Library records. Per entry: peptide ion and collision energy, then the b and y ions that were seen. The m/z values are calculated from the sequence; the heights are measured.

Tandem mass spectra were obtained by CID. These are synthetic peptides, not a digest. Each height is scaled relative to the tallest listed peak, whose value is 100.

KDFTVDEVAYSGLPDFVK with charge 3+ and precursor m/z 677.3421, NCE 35
244.129 Th, 3.0 b(2);
246.181 Th, 3.0 y(2);
254.642 Th, 1.0 y(4)++;
296.160 Th, 2.0 b(5)++;
303.168 Th, 3.0 y(5)++;
359.710 Th, 3.0 y(6)++;
388.221 Th, 3.0 y(7)++;
391.198 Th, 6.0 b(3);
393.250 Th, 3.0 y(3);
418.195 Th, 3.0 b(7)++;
431.737 Th, 7.0 y(8)++;
467.729 Th, 12.0 b(8)++;
492.245 Th, 4.0 b(4);
503.248 Th, 11.0 b(9)++;
508.277 Th, 3.0 y(4);
513.269 Th, 18.0 y(9)++;
548.787 Th, 7.0 y(10)++;
584.780 Th, 15.0 b(10)++;
591.314 Th, 8.0 b(5);
598.322 Th, 7.0 y(11)++;
605.329 Th, 100.0 y(5);
628.296 Th, 42.0 b(11)++;
656.806 Th, 26.0 b(12)++;
662.843 Th, 12.0 y(12)++;
706.341 Th, 5.0 b(6);
713.348 Th, 55.0 b(13)++;
718.413 Th, 21.0 y(6);
720.356 Th, 4.0 y(13)++;
761.875 Th, 5.0 b(14)++;
775.435 Th, 63.0 y(7);
819.388 Th, 5.0 b(15)++;
820.414 Th, 6.0 y(15)++;
835.383 Th, 9.0 b(7);
862.467 Th, 29.0 y(8);
892.923 Th, 16.0 b(16)++;
893.949 Th, 12.0 y(16)++;
934.452 Th, 16.0 b(8);
942.457 Th, 21.0 b(17)++;
951.462 Th, 3.0 y(17)++;
1005.489 Th, 21.0 b(9);
1025.530 Th, 16.0 y(9);
1096.567 Th, 6.0 y(10);
1168.552 Th, 8.0 b(10);
1195.636 Th, 1.0 y(11);
1312.606 Th, 2.0 b(12)

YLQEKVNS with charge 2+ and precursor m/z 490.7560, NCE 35
220.093 Th, 7.0 y(2);
277.155 Th, 50.0 b(2);
319.161 Th, 2.0 y(3);
352.682 Th, 24.0 y(6)++;
405.213 Th, 15.0 b(3);
409.224 Th, 6.0 y(7)++;
438.235 Th, 43.0 b(7)++;
447.256 Th, 12.0 y(4);
534.256 Th, 7.0 b(4);
576.299 Th, 35.0 y(5);
662.351 Th, 4.0 b(5);
704.357 Th, 100.0 y(6);
761.419 Th, 17.0 b(6);
817.441 Th, 4.0 y(7);
875.462 Th, 5.0 b(7)

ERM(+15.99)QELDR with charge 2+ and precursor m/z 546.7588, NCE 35
175.119 Th, 34.0 y(1);
266.640 Th, 2.0 y(4)++;
281.126 Th, 1.0 b(4)++;
286.151 Th, 19.0 b(2);
290.146 Th, 100.0 y(2);
330.669 Th, 3.0 y(5)++;
345.647 Th, 7.0 b(5)++;
402.189 Th, 13.0 b(6)++;
403.230 Th, 100.0 y(3);
404.187 Th, 44.0 y(6)++;
433.186 Th, 9.0 b(3);
459.703 Th, 37.0 b(7)++;
482.237 Th, 23.0 y(7)++;
532.273 Th, 93.0 y(4);
561.245 Th, 7.0 b(4);
660.331 Th, 23.0 y(5);
690.288 Th, 13.0 b(5);
803.372 Th, 5.0 b(6);
807.367 Th, 19.0 y(6);
918.399 Th, 18.0 b(7);
963.468 Th, 7.0 y(7)

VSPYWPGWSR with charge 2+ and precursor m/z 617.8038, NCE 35
447.224 Th, 2.0 b(4);
524.754 Th, 100.0 y(8)++;
568.270 Th, 4.0 y(9)++;
602.305 Th, 11.0 y(5);
633.303 Th, 6.0 b(5);
788.384 Th, 3.0 y(6);
1048.500 Th, 3.0 y(8)

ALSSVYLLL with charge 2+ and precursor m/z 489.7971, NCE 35
185.128 Th, 5.0 b(2);
245.186 Th, 30.0 y(2);
272.160 Th, 5.0 b(3);
358.270 Th, 52.5 y(3);
359.193 Th, 27.5 b(4);
458.261 Th, 82.5 b(5);
521.333 Th, 77.5 y(4);
620.402 Th, 7.5 y(5);
621.324 Th, 42.5 b(6);
707.434 Th, 2.5 y(6);
734.408 Th, 30.0 b(7);
794.466 Th, 10.0 y(7);
847.492 Th, 100.0 b(8)

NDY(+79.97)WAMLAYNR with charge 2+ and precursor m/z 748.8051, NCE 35
230.077 Th, 2.0 b(2);
289.162 Th, 11.0 y(2);
452.225 Th, 65.0 y(3);
473.107 Th, 18.0 b(3);
523.262 Th, 100.0 y(4);
634.270 Th, 5.0 y(9)++;
636.346 Th, 60.0 y(5);
659.186 Th, 13.0 b(4);
691.784 Th, 5.0 y(10)++;
730.223 Th, 45.0 b(5);
767.387 Th, 33.0 y(6);
838.424 Th, 25.0 y(7);
861.264 Th, 24.0 b(6);
974.348 Th, 34.0 b(7);
1024.503 Th, 22.0 y(8);
1045.385 Th, 21.0 b(8);
1208.448 Th, 9.0 b(9);
1267.533 Th, 8.0 y(9);
1322.491 Th, 1.0 b(10)

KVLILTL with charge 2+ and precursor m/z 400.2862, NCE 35
132.102 Th, 22.5 y(1);
228.171 Th, 5.0 b(2);
233.150 Th, 55.0 y(2);
284.215 Th, 2.5 b(5)++;
334.739 Th, 25.0 b(6)++;
341.255 Th, 22.5 b(3);
346.234 Th, 47.5 y(3);
454.339 Th, 65.0 b(4);
459.318 Th, 22.5 y(4);
567.423 Th, 80.0 b(5);
572.402 Th, 7.5 y(5);
668.471 Th, 100.0 b(6)

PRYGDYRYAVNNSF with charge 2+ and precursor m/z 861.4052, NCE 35
254.161 Th, 1.0 b(2);
474.246 Th, 1.0 b(4);
571.773 Th, 5.0 b(9)++;
589.273 Th, 86.0 b(5);
621.307 Th, 2.0 b(10)++;
678.328 Th, 3.0 b(11)++;
735.350 Th, 5.0 b(12)++;
752.336 Th, 2.0 b(6);
778.866 Th, 5.0 b(13)++;
812.879 Th, 2.0 y(13)++;
814.373 Th, 1.0 y(7);
908.437 Th, 2.0 b(7);
970.474 Th, 2.0 y(8);
1133.537 Th, 100.0 y(9);
1305.586 Th, 1.0 y(11);
1468.649 Th, 6.0 y(12);
1469.692 Th, 3.0 b(12)

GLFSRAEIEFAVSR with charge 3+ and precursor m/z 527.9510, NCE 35
171.113 Th, 4.0 b(2);
175.119 Th, 3.0 y(1);
262.151 Th, 22.0 y(2);
290.166 Th, 21.0 y(5)++;
318.181 Th, 3.0 b(3);
354.687 Th, 5.0 y(6)++;
361.219 Th, 53.0 y(3);
381.201 Th, 7.0 b(7)++;
405.213 Th, 1.0 b(4);
411.229 Th, 11.0 y(7)++;
432.257 Th, 50.0 y(4);
437.743 Th, 38.0 b(8)++;
475.751 Th, 2.0 y(8)++;
502.264 Th, 100.0 b(9)++;
511.269 Th, 3.0 y(9)++;
561.314 Th, 1.0 b(5);
575.798 Th, 38.0 b(10)++;
579.325 Th, 65.0 y(5);
589.320 Th, 2.0 y(10)++;
611.317 Th, 38.0 b(11)++;
632.836 Th, 12.0 y(11)++;
660.851 Th, 13.0 b(12)++;
704.367 Th, 15.0 b(13)++;
706.370 Th, 99.0 y(12)++;
708.367 Th, 29.0 y(6);
761.394 Th, 17.0 b(7);
762.912 Th, 8.0 y(13)++;
821.452 Th, 5.0 y(7);
874.478 Th, 12.0 b(8);
1003.521 Th, 13.0 b(9)

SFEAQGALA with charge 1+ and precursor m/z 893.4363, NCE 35
435.187 Th, 1.0 b(4);
459.256 Th, 4.0 y(5);
530.293 Th, 3.0 y(6);
563.246 Th, 7.0 b(5);
620.267 Th, 3.0 b(6);
659.336 Th, 4.0 y(7);
691.305 Th, 38.0 b(7);
804.389 Th, 100.0 b(8);
806.404 Th, 2.0 y(8)

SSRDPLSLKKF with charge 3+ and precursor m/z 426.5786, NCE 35
166.086 Th, 3.0 y(1);
211.642 Th, 4.0 y(3)++;
223.603 Th, 2.0 b(4)++;
268.184 Th, 2.0 y(4)++;
272.130 Th, 8.0 b(5)++;
294.181 Th, 7.0 y(2);
311.700 Th, 10.0 y(5)++;
328.672 Th, 9.0 b(6)++;
331.172 Th, 2.0 b(3);
368.242 Th, 2.0 y(6)++;
372.188 Th, 3.0 b(7)++;
416.768 Th, 76.0 y(7)++;
446.199 Th, 100.0 b(4);
474.282 Th, 3.0 y(8)++;
492.777 Th, 3.0 b(9)++;
535.360 Th, 9.0 y(4);
543.252 Th, 13.0 b(5);
552.332 Th, 3.0 y(9)++;
556.825 Th, 14.0 b(10)++;
595.848 Th, 2.0 y(10)++;
622.392 Th, 39.0 y(5);
656.336 Th, 7.0 b(6);
735.476 Th, 2.0 y(6);
743.368 Th, 2.0 b(7);
856.452 Th, 2.0 b(8);
984.547 Th, 2.0 b(9)

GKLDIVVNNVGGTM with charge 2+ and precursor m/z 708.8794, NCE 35
251.106 Th, 5.0 y(2);
299.208 Th, 3.0 b(3);
308.127 Th, 2.0 y(3);
365.149 Th, 4.0 y(4);
414.235 Th, 11.0 b(4);
464.217 Th, 10.0 y(5);
526.809 Th, 10.0 b(10)++;
527.319 Th, 60.0 b(5);
578.260 Th, 19.0 y(6);
583.830 Th, 2.0 b(12)++;
626.387 Th, 100.0 b(6);
634.354 Th, 23.0 b(13)++;
680.369 Th, 5.0 y(13)++;
692.303 Th, 79.0 y(7);
725.456 Th, 96.0 b(7);
791.372 Th, 72.0 y(8);
839.499 Th, 16.0 b(8);
890.440 Th, 56.0 y(9);
953.541 Th, 14.0 b(9);
1003.524 Th, 7.0 y(10);
1052.610 Th, 65.0 b(10);
1109.631 Th, 18.0 b(11);
1118.551 Th, 4.0 y(11);
1166.653 Th, 15.0 b(12);
1231.635 Th, 5.0 y(12);
1267.700 Th, 5.0 b(13)

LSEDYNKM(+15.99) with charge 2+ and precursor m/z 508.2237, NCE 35
166.053 Th, 10.0 y(1);
201.123 Th, 29.0 b(2);
286.131 Th, 2.0 y(4)++;
294.148 Th, 10.0 y(2);
330.166 Th, 5.0 b(3);
343.644 Th, 2.0 y(5)++;
408.191 Th, 35.0 y(3);
425.701 Th, 6.0 b(7)++;
445.193 Th, 24.0 b(4);
451.682 Th, 14.0 y(7)++;
571.254 Th, 43.0 y(4);
608.256 Th, 8.0 b(5);
686.281 Th, 56.0 y(5);
722.299 Th, 6.0 b(6);
815.324 Th, 100.0 y(6);
850.394 Th, 31.0 b(7);
902.356 Th, 42.0 y(7)